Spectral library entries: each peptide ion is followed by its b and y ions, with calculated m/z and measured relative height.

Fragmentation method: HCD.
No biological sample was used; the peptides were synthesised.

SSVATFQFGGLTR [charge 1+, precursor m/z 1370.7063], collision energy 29
175.12	100	y1
276.17	20	y2
446.22	19	b5
503.29	19	y5
593.29	12	b6
650.36	25	y6
721.35	20	b7
778.42	15	y7
868.42	23	b8
925.49	23	y8
982.46	12	b10
1026.54	13	y9
1095.55	15	b11
1196.59	28	b12

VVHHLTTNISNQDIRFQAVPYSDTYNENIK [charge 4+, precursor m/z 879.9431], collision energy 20
147.11	2	y1
503.28	4	y4
508.29	7	b9++
551.80	5	b10++
617.33	5	y5
668.69	14	b17+++
672.31	81	y11++
686.68	8	y17+++
692.36	35	b18+++
721.84	3	y12++
725.39	9	b19+++
780.39	8	y6
786.91	4	b14++
872.43	5	y22+++
879.45	43	b23+++
881.44	8	y7
938.49	5	b16++
996.46	6	y8
1002.52	7	b17++
1015.57	4	b9
1029.52	8	y17++
1038.04	58	b18++
1083.50	14	y9
1087.58	100	b19++
1246.56	6	y10
1343.61	41	y11

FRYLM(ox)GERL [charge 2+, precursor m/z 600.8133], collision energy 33
288.20	77	y2
304.18	100	b2
527.28	70	y8++
535.27	69	b8++
580.32	61	b4
621.30	46	y5
727.36	51	b5
734.39	31	y6
897.45	93	y7
913.42	56	b7

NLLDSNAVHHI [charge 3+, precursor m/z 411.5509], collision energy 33
132.10	40	y1
228.13	13	b2
269.16	100	y2
288.67	4	y5++
341.22	5	b3
345.69	9	y6++
389.20	9	y7++
406.22	66	y3
446.72	14	y8++
505.29	19	y4
576.33	19	y5
690.37	15	y6
777.40	20	y7
892.43	17	y8

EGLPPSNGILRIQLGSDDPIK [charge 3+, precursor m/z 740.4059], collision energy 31
147.11	20	y1
187.07	28	b2
260.20	5	y2
300.16	9	b3
357.25	59	y3
472.28	12	y4
581.29	3	b6
621.35	2	y11++
677.89	6	y12++
731.36	6	y7
762.94	6	y14++
819.96	8	y15++
844.44	4	y8
863.48	13	y16++
865.44	2	b9
912.00	60	y17++
960.53	100	y18++

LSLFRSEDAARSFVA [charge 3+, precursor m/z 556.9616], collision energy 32
189.12	3	y2
201.12	11	b2
579.32	1	y5
604.80	4	y11++
623.83	2	b11++
650.36	3	y6
667.35	6	b12++
678.34	26	y12++
721.40	8	y7
734.88	71	y13++
740.88	34	b13++
778.40	100	y14++
790.41	11	b14++
833.45	1	b7
836.43	5	y8
948.48	3	b8
1052.50	2	y10

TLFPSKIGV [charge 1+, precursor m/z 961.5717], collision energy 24
416.29	6	y4
600.37	72	y6
674.39	18	b6
747.44	28	y7
787.47	100	b7
844.49	14	b8

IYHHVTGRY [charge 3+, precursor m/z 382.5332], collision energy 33
182.08	4	y1
338.18	2	y2
366.69	40	y6++
395.20	11	y3
414.21	7	b3
435.22	37	y7++
496.25	54	y4
516.75	6	y8++
595.32	69	y5
732.38	100	y6
869.44	2	y7

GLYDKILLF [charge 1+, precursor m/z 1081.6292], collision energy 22
171.11	1	b2
334.18	1	b3
449.20	4	b4
577.30	8	b5
690.38	37	b6
748.46	2	y6
803.47	51	b7
911.52	2	y7
916.55	100	b8

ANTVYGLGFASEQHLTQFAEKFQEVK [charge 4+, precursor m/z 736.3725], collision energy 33
147.11	26	y1
186.09	94	b2
246.18	41	y2
287.14	100	b3
375.22	10	y3
386.20	18	b4
389.73	5	y6++
489.77	6	y8++
503.28	13	y4
563.30	7	y9++
578.31	3	y14+++
627.33	3	y10++
650.35	36	y5
674.01	15	y17+++
677.85	8	y11++
723.03	14	y18+++
734.40	9	y12++
742.04	56	y19+++
778.45	16	y6
779.73	17	y20+++
798.74	23	y21+++
802.93	28	y13++
853.10	34	y22+++
866.95	15	y14++
907.49	16	y7
923.46	5	b9
931.48	13	y15++
974.99	56	y16++
978.53	21	y8
1010.51	74	y17++
1084.04	28	y18++
1112.56	70	y19++
1125.59	16	y9
1169.10	11	y20++
1197.61	22	y21++
1253.65	10	y10
1279.14	9	y22++
1354.70	16	y11
1467.78	8	y12

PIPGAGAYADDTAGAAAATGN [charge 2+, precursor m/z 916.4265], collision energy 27
133.06	43	y1
190.08	40	y2
211.14	26	b2
291.13	100	y3
362.17	50	y4
365.22	3	b4
433.20	32	y5
436.26	15	b5
493.28	5	b6
504.24	24	y6
564.31	31	b7
575.28	4	y7
632.30	12	y8
727.38	32	b8
798.41	25	b9
913.44	15	b10
1028.47	12	b11
1129.52	12	b12
1200.55	25	b13
1257.57	24	b14
1328.61	31	b15
1399.65	25	b16
1470.69	23	b17
1541.72	17	b18

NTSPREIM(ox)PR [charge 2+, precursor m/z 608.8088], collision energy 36
175.12	64	y1
216.10	100	b2
272.17	70	y2
303.13	5	b3
457.75	6	y7++
501.26	5	y8++
532.29	19	y4
556.28	23	b5
661.33	22	y5
685.33	30	b6
798.41	30	b7
914.49	6	y7
945.45	37	b8
1001.52	22	y8

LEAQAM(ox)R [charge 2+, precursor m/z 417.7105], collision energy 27
175.12	20	y1
243.13	42	b2
261.13	4	y4++
296.65	11	y5++
322.15	4	y2
393.19	13	y3
521.25	13	y4
592.29	100	y5
721.33	22	y6

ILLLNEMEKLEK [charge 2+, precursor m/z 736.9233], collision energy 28
147.11	16	y1
227.18	98	b2
276.16	12	y2
340.26	61	b3
389.24	9	y3
453.34	8	b4
510.76	6	y8++
517.33	13	y4
542.81	2	b9++
567.30	20	y9++
567.39	2	b5
599.35	1	b10++
623.84	100	y10++
646.38	7	y5
663.87	1	b11++
680.38	44	y11++
696.43	4	b6
777.42	16	y6
827.47	2	b7
906.46	17	y7
956.51	5	b8
1020.50	63	y8
1084.61	5	b9
1133.59	49	y9
1197.69	7	b10
1246.67	43	y10
1326.73	11	b11
1359.76	3	y11